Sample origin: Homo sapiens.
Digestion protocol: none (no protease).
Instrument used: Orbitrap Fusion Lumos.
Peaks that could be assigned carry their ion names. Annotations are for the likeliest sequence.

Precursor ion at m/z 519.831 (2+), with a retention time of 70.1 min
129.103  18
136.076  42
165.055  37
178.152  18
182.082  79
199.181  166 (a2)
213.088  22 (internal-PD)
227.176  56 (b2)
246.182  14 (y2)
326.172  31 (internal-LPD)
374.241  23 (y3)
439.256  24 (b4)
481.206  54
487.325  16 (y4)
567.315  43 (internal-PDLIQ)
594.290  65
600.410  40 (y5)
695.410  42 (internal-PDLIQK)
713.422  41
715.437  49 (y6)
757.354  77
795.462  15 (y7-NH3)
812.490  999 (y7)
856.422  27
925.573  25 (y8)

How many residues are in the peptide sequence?
Length: 9 residues.

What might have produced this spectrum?
LLPDLIQKV, 99%

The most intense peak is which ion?
Peak at m/z 812.490, assigned y7: the last 7 residues (PDLIQKV), charge 1+.

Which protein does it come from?
Puromycin-sensitive aminopeptidase (NPEPPS, P55786), residues 787 to 795.